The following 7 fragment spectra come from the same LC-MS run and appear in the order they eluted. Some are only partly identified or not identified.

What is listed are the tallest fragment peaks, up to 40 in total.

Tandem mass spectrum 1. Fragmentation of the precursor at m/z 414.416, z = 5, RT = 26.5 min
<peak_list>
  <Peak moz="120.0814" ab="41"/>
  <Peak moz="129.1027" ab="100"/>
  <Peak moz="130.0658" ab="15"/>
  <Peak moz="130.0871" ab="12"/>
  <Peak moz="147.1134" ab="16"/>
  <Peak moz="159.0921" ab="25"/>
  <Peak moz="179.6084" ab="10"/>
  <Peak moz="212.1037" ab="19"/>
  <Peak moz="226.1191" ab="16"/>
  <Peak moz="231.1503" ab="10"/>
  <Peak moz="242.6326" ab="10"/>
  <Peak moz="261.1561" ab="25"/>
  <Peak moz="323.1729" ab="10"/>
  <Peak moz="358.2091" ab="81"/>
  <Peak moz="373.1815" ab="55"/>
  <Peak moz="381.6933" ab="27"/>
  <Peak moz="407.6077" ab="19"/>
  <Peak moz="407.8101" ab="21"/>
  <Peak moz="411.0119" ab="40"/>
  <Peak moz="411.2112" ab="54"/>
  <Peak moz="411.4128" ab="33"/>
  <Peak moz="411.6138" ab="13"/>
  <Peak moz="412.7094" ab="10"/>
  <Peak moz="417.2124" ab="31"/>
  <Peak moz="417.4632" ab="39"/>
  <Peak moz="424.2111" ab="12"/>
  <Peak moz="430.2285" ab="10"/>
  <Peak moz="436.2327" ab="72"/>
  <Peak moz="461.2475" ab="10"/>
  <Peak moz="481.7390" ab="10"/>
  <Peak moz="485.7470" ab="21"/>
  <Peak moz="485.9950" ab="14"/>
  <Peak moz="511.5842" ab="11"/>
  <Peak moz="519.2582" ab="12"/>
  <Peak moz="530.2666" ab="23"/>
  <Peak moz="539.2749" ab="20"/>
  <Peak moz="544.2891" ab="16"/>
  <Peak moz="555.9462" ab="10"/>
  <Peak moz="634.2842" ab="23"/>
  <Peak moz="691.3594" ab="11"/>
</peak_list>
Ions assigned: 147.1134 (y1+) | 261.1561 (y2+) | 358.2091 (y3+) | 179.6084 (y3++) | 544.2891 (y4+) | 691.3594 (y5+) | 539.2749 (y8++) | 436.2327 (y10+++) | 381.6933 (b6++) | 417.2124 (b10+++) | 129.1027 (y1-H2O+) | 130.0871 (y1-NH3+) | 530.2666 (y8-H2O++) | 411.0119 (parent-NH3^5) | 212.1037 (PN internal) | 519.2582 (FNKE internal) | 120.0814 (imm(F)) | 159.0921 (imm(W)) | 411.2112 (parent-NH3^5 iso1) | 411.4128 (parent-NH3^5 iso2) | 411.6138 (parent-NH3^5 iso3)
Putative IDs:
1. KFNKEDTKEEKFWPNK (confidence 99%)

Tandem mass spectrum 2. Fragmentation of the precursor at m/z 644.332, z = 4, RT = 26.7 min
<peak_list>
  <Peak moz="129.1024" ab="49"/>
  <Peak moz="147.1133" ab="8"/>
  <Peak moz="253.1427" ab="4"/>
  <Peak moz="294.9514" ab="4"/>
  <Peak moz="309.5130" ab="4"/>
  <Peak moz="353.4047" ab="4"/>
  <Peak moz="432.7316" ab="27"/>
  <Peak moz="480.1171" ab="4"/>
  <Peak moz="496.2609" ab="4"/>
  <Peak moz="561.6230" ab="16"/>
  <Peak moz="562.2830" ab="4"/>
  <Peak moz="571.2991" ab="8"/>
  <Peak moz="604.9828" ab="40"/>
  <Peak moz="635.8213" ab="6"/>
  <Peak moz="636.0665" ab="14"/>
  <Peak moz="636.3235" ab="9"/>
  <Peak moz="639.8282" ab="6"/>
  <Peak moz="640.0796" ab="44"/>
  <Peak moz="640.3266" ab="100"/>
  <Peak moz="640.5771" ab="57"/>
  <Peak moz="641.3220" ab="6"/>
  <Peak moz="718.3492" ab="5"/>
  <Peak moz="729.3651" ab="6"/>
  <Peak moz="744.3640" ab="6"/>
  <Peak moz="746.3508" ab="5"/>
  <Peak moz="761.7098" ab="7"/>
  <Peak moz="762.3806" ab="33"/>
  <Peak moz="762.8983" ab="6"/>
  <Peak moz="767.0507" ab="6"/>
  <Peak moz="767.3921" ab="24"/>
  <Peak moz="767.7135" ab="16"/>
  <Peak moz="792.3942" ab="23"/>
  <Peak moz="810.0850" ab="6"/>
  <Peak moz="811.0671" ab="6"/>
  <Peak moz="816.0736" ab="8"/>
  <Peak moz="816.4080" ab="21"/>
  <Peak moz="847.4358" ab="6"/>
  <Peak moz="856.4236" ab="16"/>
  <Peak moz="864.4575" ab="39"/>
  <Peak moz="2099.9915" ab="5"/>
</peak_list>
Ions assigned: 147.1133 (y1+) | 864.4575 (y7+) | 432.7316 (y7++) | 792.3942 (y12++) | 571.2991 (y13+++) | 604.9828 (y14+++) | 767.0507 (y18+++) | 816.0736 (y19+++) | 762.3806 (b6+) | 496.2609 (b8++) | 762.8983 (b12++) | 641.3220 (b15+++) | 129.1024 (y1-H2O+) | 847.4358 (y7-NH3+) | 744.3640 (b6-H2O+) | 639.8282 (parent-H2O++++) | 640.0796 (parent-NH3++++) | 718.3492 (PNKNTY internal) | 640.3266 (parent-NH3++++ iso1) | 640.5771 (parent-NH3++++ iso2) | 816.4080 (y19+++ iso1)
Putative IDs:
1. KFNKEDTKEEKFWPNKNTYK (confidence 99%)

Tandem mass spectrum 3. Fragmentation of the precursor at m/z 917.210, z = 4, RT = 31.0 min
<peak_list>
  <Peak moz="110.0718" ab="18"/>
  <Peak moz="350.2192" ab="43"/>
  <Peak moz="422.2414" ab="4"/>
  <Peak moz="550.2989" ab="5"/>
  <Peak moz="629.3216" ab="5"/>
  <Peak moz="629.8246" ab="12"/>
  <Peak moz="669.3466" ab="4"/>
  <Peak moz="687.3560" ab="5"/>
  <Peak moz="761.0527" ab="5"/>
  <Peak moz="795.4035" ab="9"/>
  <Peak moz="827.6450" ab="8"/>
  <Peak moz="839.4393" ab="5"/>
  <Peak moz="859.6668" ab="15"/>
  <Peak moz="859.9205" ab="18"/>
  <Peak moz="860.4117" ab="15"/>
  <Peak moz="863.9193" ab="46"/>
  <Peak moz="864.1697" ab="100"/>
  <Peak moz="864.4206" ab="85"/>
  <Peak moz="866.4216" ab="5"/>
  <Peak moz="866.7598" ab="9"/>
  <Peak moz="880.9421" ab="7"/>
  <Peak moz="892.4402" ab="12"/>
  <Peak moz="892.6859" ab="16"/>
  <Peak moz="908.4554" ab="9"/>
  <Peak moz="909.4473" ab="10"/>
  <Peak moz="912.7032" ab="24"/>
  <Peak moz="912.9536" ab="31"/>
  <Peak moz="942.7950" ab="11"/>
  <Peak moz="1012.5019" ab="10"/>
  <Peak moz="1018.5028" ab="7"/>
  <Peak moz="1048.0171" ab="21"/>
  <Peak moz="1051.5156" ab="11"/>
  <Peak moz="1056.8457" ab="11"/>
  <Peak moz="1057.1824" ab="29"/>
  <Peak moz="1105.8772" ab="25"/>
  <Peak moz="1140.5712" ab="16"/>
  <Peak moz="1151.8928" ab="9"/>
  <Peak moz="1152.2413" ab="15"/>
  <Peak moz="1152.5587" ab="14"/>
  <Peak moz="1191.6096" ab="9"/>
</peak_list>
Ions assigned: 422.2414 (y3+) | 550.2989 (y4+) | 687.3560 (y5+) | 669.3466 (y11++) | 1012.5019 (y17++) | 1048.0171 (y18++) | 1140.5712 (y20++) | 942.7950 (y25+++) | 1018.5028 (y27+++) | 1056.8457 (y28+++) | 1105.8772 (y29+++) | 863.9193 (y30++++) | 350.2192 (b3+) | 839.4393 (b7+) | 1051.5156 (b9-H2O+) | 912.7032 (parent-NH3++++) | 110.0718 (imm(H)) | 864.1697 (y30++++ iso1) | 864.4206 (y30++++ iso2) | 912.9536 (parent-NH3++++ iso1) | 1057.1824 (y28+++ iso1)
Putative IDs:
1. VLHFDQVTENTTGKAATYHVDRSGNVHHQFQK isolated at M+1 (confidence 90%)

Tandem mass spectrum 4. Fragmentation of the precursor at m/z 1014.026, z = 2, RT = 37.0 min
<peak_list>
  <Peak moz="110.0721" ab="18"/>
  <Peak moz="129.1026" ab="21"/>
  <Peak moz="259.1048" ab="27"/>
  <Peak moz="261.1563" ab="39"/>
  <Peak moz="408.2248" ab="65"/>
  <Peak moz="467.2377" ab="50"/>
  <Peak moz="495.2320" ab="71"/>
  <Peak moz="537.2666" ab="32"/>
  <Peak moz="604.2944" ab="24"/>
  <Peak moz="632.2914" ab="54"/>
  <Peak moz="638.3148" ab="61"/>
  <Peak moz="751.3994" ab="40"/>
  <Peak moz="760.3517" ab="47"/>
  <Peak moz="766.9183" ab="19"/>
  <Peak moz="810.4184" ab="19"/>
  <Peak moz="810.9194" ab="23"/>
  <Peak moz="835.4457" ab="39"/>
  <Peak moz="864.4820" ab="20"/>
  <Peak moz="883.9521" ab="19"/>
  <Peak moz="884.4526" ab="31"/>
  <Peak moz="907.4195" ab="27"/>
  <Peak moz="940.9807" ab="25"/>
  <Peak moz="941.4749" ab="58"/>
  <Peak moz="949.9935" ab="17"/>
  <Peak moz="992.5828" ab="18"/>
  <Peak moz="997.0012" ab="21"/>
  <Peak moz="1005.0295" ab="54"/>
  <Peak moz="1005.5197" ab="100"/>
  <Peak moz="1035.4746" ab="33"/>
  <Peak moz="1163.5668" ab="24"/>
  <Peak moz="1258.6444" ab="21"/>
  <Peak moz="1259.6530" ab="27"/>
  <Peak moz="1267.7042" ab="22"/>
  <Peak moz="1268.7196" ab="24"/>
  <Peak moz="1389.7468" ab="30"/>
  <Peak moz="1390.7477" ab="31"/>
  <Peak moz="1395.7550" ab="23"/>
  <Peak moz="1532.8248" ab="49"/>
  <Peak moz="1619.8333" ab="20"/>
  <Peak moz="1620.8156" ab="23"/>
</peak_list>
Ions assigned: 261.1563 (y2+) | 408.2248 (y3+) | 537.2666 (y4+) | 638.3148 (y5+) | 751.3994 (y6+) | 864.4820 (y7+) | 992.5828 (y8+) | 1267.7042 (y10+) | 1395.7550 (y11+) | 1532.8248 (y12+) | 766.9183 (y12++) | 835.4457 (y13++) | 259.1048 (b3+) | 495.2320 (b5+) | 632.2914 (b6+) | 760.3517 (b7+) | 907.4195 (b8+) | 1035.4746 (b9+) | 1163.5668 (b10+) | 1389.7468 (b12+) | 1619.8333 (b14+) | 810.4184 (b14++) | 883.9521 (b15++) | 940.9807 (b16++) | 129.1026 (y1-H2O+) | 1258.6444 (b11-H2O+) | 467.2377 (a5+) | 604.2944 (a6+) | 1005.0295 (parent-H2O++) | 1005.5197 (parent-NH3++) | 110.0721 (imm(H)) | 810.9194 (b14++ iso1) | 884.4526 (b15++ iso1) | 1259.6530 (b11-H2O+ iso1) | 1390.7477 (b12+ iso1)
Putative IDs:
1. SGNVHHQFQKLLTEFNK (confidence 99%)

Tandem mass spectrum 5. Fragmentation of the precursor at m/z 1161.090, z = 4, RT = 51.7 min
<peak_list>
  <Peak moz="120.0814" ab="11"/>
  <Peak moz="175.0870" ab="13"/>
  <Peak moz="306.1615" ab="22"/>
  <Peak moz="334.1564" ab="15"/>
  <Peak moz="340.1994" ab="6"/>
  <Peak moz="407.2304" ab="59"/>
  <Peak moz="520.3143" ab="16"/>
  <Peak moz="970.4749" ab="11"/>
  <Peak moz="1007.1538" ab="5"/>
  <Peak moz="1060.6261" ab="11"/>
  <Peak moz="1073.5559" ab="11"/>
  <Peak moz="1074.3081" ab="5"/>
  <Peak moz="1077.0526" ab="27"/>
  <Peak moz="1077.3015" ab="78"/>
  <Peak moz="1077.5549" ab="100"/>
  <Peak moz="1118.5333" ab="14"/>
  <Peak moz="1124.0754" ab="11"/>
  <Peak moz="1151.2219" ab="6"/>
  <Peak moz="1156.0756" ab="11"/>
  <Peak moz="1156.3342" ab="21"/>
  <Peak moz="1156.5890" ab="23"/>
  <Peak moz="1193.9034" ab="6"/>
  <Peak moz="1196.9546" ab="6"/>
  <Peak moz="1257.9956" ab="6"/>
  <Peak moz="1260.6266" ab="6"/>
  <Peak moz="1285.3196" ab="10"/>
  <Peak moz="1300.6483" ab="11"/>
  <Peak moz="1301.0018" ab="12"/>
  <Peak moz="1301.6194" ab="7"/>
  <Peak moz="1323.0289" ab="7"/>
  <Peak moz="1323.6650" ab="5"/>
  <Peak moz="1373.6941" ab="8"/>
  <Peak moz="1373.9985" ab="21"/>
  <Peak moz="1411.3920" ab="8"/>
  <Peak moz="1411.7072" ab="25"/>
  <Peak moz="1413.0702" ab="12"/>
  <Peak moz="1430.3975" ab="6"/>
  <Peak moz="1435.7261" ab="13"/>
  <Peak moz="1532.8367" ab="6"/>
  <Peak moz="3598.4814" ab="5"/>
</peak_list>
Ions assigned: 407.2304 (y3+) | 520.3143 (y4+) | 1060.6261 (y9+) | 1532.8367 (y13+) | 1323.6650 (y33+++) | 334.1564 (b2+) | 1118.5333 (b27+++) | 306.1615 (a2+) | 1156.5890 (parent-H2O++++) | 340.1994 (PNK internal) | 120.0814 (imm(F))
Putative IDs:
1. FWPNKNTYKSVQMMRQYNSFNFALLEDVQ(deam)AKVLEIPYK (confidence 20%)
2. FWPNKNTYKSVQMMRQYNSFNFALLEDVQAKVLEIPYK isolated at M+1 (confidence 10%)
3. FWPNKN(deam)TYKSVQMMRQYNSFNFALLEDVQAKVLEIPYK (confidence 5%)
4. FWPN(deam)KNTYKSVQMMRQYNSFNFALLEDVQAKVLEIPYK (confidence 5%)
5. another sequence or form (confidence 60%)

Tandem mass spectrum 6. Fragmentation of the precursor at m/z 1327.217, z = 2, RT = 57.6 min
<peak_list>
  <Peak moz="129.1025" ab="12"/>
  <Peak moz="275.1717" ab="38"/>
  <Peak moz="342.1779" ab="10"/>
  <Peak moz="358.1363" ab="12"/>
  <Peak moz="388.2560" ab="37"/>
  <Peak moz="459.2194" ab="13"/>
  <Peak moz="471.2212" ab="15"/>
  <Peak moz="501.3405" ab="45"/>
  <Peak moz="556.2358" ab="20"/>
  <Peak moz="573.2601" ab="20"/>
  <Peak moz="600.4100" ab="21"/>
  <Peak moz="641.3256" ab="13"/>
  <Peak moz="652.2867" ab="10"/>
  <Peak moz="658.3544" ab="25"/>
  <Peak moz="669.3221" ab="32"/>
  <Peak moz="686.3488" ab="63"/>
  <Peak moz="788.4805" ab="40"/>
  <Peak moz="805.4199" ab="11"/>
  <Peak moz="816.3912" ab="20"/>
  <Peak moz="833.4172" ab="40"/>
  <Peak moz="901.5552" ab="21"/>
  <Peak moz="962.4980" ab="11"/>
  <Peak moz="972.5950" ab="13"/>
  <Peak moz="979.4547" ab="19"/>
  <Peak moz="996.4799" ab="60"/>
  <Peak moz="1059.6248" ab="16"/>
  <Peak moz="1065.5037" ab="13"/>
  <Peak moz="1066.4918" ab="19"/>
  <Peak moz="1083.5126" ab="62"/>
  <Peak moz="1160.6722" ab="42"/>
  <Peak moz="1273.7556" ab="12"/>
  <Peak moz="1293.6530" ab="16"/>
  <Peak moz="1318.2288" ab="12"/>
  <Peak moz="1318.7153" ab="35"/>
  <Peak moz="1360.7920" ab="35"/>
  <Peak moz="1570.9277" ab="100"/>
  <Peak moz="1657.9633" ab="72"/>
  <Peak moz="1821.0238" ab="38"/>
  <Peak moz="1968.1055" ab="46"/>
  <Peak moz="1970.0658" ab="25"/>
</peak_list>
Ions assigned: 275.1717 (y3+) | 388.2560 (y4+) | 501.3405 (y5+) | 600.4100 (y6+) | 901.5552 (y9+) | 972.5950 (y10+) | 1059.6248 (y11+) | 1160.6722 (y12+) | 1273.7556 (y13+) | 1360.7920 (y14+) | 1570.9277 (y16+) | 1657.9633 (y17+) | 1821.0238 (y18+) | 1968.1055 (y19+) | 459.2194 (b4+) | 573.2601 (b5+) | 686.3488 (b6+) | 833.4172 (b7+) | 996.4799 (b8+) | 1083.5126 (b9+) | 1293.6530 (b11+) | 129.1025 (y1-H2O+) | 556.2358 (b5-NH3+) | 669.3221 (b6-NH3+) | 816.3912 (b7-NH3+) | 979.4547 (b8-NH3+) | 1065.5037 (b9-H2O+) | 1066.4918 (b9-NH3+) | 658.3544 (a6+) | 805.4199 (a7+) | 1318.7153 (parent-NH3++) | 342.1779 (NNI internal) | 358.1363 (ENN internal) | 471.2212 (ENNI internal)
Putative IDs:
1. SKENNIFYSPISITSALGMVLLGAK (confidence 99%)

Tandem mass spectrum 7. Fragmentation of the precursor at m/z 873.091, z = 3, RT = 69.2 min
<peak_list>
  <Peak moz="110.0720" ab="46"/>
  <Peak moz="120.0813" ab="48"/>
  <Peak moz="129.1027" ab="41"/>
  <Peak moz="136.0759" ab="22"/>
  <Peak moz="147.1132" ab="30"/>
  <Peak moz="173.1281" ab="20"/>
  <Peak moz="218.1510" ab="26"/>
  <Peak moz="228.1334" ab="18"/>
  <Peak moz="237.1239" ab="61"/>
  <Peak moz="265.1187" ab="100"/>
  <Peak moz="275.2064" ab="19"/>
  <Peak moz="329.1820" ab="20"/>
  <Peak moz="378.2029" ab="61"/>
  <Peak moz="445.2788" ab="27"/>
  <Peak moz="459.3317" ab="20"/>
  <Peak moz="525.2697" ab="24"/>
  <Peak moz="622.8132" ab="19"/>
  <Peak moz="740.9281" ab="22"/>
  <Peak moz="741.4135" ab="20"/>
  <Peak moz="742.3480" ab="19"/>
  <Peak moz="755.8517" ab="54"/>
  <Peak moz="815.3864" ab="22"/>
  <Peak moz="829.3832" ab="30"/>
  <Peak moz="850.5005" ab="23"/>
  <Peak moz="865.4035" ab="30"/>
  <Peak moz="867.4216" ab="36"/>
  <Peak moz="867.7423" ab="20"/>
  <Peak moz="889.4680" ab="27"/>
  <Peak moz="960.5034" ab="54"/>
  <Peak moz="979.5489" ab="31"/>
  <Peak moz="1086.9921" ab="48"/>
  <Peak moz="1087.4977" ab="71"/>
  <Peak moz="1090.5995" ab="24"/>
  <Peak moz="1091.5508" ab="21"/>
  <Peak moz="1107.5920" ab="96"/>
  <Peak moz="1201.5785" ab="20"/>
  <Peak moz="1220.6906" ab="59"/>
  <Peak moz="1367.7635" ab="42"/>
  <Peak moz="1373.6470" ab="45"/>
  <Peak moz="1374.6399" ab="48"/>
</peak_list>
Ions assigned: 147.1132 (y1+) | 218.1510 (y2+) | 445.2788 (y4+) | 889.4680 (y8+) | 960.5034 (y9+) | 622.8132 (y11++) | 329.1820 (b3+) | 1373.6470 (b11+) | 755.8517 (b12++) | 829.3832 (b13++) | 1086.9921 (b18++) | 129.1027 (y1-H2O+) | 173.1281 (a2+) | 867.4216 (parent-NH3+++) | 110.0720 (imm(H)) | 120.0813 (imm(F)) | 136.0759 (imm(Y)) | 1087.4977 (b18++ iso1) | 1374.6399 (b11+ iso1)
Putative IDs:
1. SIQMMRQYTSFHFASLEDVQAK (confidence 90%)

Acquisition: The sample material stems from Homo sapiens. Proteolysis: trypsin. The fragmentation method was HCD.